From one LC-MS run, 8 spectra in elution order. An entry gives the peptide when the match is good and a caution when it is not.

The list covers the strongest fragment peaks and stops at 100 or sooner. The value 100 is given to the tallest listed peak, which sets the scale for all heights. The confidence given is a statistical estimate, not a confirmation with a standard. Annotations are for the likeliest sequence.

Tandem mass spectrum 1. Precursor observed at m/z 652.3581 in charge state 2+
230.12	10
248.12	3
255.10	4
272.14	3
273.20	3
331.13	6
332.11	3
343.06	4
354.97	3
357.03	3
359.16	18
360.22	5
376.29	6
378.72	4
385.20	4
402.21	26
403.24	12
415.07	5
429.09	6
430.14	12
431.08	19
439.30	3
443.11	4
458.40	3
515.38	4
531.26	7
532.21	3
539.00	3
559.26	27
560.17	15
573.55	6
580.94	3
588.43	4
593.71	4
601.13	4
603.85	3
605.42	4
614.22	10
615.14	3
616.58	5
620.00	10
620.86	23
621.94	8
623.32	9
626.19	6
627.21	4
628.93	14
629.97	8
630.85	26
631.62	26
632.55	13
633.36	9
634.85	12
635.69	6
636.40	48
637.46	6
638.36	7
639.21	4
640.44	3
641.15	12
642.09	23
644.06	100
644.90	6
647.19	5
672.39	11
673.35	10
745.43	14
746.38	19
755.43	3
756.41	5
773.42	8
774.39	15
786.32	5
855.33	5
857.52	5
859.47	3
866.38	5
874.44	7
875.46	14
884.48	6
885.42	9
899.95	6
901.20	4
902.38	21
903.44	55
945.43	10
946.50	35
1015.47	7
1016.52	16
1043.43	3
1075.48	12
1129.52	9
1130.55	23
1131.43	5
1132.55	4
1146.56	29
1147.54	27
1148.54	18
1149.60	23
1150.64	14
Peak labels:
  745.43 y6
  945.43 y8 +AE
  359.16 b1 +(tmt)-E
  430.14 b2 +A
  559.26 b3 +E
  672.39 b4 +L
  773.42 b5 +T
  902.38 b6 +E
  1015.47 b7 +I
  1129.52 b8 +N
  272.14 y2-NH3
  385.20 y3-NH3
  614.22 y5-H2O
  755.43 b5-H2O
  884.48 b6-H2O
  331.13 a1
  402.21 y3 or a2
  360.22 b1 isotope
  615.14 y5-H2O isotope
Proposed peptide: (tmt)-EAELTEINR - 98%

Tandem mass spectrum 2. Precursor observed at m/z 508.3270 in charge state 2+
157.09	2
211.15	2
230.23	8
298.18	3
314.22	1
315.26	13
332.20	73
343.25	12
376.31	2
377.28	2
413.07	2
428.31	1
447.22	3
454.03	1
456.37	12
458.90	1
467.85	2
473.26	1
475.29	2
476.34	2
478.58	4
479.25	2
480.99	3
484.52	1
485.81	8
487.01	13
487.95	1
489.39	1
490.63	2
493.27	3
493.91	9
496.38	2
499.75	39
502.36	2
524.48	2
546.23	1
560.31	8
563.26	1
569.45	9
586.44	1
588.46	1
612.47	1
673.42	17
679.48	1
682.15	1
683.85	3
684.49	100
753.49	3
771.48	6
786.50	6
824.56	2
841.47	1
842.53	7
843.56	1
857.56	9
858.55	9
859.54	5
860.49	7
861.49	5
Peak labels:
  447.22 y4
  560.31 y5 +L
  673.42 y6 +L
  343.25 b1 +(tmt)-L
  456.37 b2 +L
  569.45 b3 +L
  315.26 a1
  499.75 prec-H2O++
Proposed peptide: (tmt)-LLLTNGR - 40%; or (tmt)-LIVGTAGR - 5%

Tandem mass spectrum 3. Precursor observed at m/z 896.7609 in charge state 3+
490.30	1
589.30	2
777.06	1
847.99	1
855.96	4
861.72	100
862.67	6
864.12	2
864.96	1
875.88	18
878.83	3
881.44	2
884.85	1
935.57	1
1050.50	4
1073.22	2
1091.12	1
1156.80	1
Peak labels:
  878.83 y16++
Proposed peptide: (tmt)-GHAHDGQALSTDLGVYTC(cam)EASNR - 60%

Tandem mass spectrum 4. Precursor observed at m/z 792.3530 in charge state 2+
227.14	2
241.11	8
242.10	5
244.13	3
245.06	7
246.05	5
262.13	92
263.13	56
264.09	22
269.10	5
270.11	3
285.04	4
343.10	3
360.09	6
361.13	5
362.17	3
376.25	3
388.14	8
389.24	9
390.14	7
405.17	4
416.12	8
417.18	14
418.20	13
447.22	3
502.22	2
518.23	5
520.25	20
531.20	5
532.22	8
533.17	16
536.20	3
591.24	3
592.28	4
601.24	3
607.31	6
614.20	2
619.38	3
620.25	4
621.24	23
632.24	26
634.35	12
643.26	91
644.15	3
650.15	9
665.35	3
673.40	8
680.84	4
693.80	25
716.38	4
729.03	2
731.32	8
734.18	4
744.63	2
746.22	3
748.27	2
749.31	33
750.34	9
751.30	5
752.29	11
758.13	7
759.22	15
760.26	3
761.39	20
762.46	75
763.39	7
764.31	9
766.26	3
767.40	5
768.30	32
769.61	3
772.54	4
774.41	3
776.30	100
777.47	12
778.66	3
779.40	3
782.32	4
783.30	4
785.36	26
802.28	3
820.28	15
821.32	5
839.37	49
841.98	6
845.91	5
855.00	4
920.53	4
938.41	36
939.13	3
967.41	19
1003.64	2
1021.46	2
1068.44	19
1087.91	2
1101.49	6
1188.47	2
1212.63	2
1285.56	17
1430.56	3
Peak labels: -
Proposed peptide: no peptide assigned

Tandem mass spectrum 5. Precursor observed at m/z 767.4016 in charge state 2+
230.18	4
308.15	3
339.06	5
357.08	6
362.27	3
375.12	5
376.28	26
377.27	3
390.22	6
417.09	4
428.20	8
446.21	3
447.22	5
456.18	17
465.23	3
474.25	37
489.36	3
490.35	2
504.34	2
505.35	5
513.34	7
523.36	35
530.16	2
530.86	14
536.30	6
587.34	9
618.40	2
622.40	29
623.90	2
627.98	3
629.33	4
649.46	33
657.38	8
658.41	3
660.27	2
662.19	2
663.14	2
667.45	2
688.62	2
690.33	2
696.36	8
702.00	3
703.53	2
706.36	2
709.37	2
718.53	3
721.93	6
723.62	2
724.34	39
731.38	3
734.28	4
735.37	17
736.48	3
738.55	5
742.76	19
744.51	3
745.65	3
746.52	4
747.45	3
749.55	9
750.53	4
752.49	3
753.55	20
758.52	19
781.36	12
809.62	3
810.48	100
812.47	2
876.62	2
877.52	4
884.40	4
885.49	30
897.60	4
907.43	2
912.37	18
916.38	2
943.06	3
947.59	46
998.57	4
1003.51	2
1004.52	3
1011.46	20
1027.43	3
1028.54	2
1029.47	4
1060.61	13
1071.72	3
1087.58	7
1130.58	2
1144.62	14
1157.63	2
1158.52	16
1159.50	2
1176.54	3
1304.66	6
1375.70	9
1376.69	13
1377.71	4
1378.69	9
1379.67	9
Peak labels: -
Proposed peptide: unassigned

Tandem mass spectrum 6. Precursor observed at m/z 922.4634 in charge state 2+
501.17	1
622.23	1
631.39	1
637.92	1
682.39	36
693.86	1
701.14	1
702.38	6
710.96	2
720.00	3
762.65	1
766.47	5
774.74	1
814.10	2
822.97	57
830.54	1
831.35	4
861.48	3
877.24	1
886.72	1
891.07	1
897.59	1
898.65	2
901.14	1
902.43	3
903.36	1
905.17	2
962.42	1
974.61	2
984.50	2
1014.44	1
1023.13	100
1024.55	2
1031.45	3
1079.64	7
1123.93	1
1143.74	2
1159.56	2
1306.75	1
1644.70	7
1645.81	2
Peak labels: -
Proposed peptide: unidentified

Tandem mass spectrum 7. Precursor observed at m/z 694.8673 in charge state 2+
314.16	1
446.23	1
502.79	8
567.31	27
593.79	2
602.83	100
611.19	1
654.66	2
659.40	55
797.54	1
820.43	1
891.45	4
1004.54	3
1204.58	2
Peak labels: -
Proposed peptide: none found

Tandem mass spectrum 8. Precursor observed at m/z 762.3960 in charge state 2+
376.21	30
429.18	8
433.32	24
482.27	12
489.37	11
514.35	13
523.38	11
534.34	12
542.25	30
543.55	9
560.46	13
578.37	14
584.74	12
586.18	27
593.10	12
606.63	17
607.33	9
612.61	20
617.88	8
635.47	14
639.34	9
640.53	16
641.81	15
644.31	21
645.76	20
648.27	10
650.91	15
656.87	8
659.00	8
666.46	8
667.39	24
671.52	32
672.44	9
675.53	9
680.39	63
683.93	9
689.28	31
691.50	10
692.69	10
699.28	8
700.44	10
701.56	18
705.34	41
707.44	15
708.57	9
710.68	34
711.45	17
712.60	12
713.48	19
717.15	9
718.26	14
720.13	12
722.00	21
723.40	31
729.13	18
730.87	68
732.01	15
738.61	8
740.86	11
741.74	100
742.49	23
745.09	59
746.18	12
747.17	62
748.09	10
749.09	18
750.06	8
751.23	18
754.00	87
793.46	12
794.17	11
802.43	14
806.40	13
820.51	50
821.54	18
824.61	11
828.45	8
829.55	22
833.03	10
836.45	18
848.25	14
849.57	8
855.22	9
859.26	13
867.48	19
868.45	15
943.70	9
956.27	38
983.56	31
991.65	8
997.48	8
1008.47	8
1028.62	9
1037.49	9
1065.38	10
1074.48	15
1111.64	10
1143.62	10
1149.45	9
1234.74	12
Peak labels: -
Proposed peptide: no confident match

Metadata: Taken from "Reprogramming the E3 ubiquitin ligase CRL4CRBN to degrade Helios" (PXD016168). Organism of origin: Homo sapiens. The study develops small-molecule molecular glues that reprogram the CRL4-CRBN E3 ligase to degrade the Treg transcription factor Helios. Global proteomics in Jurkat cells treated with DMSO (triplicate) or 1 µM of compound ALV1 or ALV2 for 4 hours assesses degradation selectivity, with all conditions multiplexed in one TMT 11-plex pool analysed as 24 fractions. Recorded for this sample: run type: fraction series; strain: Jurkat; material: cells; health: T-cell acute lymphoblastic leukemia cell line; time: 4 hours; tmt channels: vehicle (DMSO) x3, ALV1 1 µM, ALV2 1 µM; fraction: 2. enzyme=trypsin. Which instrument and fragmentation? Orbitrap Fusion Lumos and CID. MS2 resolution: low (0.5 m/z tolerance).